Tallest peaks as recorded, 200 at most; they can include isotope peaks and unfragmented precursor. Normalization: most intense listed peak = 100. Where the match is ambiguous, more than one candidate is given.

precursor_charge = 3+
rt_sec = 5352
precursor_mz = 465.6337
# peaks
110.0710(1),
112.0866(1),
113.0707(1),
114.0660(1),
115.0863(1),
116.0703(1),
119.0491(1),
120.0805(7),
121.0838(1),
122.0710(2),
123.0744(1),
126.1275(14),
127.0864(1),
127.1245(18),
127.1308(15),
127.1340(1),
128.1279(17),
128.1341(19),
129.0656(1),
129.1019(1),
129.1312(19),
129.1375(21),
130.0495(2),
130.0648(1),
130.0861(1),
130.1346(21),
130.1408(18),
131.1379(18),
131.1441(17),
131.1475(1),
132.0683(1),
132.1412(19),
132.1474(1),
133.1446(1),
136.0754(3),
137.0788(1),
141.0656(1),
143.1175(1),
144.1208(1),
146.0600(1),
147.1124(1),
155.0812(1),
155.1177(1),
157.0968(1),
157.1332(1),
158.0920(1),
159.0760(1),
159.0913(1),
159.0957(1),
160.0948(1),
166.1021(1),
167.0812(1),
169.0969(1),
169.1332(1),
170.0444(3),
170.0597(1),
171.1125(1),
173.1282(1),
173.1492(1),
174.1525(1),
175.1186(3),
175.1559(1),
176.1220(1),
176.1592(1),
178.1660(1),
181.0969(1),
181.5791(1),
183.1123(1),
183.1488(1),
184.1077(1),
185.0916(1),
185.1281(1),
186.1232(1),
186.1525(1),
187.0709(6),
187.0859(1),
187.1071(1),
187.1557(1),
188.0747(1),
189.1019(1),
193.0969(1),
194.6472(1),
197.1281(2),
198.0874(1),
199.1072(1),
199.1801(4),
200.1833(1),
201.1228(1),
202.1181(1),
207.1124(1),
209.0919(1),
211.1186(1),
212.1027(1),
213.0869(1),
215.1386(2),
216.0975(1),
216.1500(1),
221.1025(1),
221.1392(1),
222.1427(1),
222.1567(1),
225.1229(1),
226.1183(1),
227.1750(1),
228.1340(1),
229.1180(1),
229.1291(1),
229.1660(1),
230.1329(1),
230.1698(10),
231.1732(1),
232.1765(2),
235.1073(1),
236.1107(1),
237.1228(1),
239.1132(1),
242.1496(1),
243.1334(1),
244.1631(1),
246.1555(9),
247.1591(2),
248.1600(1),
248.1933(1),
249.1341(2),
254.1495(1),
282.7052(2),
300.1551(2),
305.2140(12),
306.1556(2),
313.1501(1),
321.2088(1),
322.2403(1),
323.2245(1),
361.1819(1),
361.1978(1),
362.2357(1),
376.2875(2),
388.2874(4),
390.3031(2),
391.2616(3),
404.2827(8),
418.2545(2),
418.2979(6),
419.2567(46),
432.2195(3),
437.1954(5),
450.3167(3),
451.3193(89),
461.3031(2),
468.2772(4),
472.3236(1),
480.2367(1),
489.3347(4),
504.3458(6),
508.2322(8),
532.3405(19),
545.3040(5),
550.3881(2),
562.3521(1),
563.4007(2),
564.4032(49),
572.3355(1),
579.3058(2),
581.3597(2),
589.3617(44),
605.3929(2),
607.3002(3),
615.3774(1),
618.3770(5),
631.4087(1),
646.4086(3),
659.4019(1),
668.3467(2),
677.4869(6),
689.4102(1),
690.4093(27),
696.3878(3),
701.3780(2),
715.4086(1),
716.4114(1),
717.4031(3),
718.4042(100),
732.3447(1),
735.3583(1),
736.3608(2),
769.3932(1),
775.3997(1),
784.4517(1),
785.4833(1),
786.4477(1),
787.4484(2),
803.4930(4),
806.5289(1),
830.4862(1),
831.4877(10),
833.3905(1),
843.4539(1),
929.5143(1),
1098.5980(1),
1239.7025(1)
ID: (+304.21)-NLGEILK(+304.21), probability 50%; else (+304.21)-NLGEIIK(+304.21), probability 50%
Peak annotations, assuming the first:
- 718.4042: b4
- 451.3193: y1
- 564.4032: y2
- 419.2567: b1
- 589.3617: b3
- 690.4093: a4
- 130.1346: tag reporter
- 129.1375: tag reporter
- 532.3405: b2
- 128.1341: tag reporter
- 132.1412: tag reporter
- 129.1312: tag reporter
- 130.1408: tag reporter
- 127.1245: tag reporter
- 131.1379: tag reporter
- 128.1279: tag reporter
- 131.1441: tag reporter
- 127.1308: tag reporter
- 126.1275: tag reporter
- 305.2140: cleaved tag
- 831.4877: b5
- 504.3458: a2
- 187.0709: internal GE
- 677.4869: y3
- 803.4930: a5
- 199.1801: internal IL-CO
- 391.2616: a1
- 701.3780: b4-NH3
- 282.7052: y2++
- 215.1386: internal EI-CO
- 300.1551: internal LGE
- 171.1125: internal LG
- 572.3355: b3-NH3
- 159.0760: internal GE-CO
- 143.1175: internal LG-CO
- 227.1750: internal IL
- 806.5289: y4
- 132.1474: tag reporter
- 243.1334: internal EI
- 133.1446: tag reporter
- 131.1475: tag reporter
- 127.1340: tag reporter
- 200.1833: internal IL-CO isotope
- 225.1229: internal EI-H2O
- 144.1208: internal LG-CO isotope

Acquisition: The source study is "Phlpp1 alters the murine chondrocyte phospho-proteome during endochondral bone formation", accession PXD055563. The specimen is from Mus musculus. Sample conditions: material: chondrocytes; extract: total protein (unenriched); fraction: 12. The digesting enzyme was trypsin. Mass spectrometer used: Orbitrap Fusion Lumos.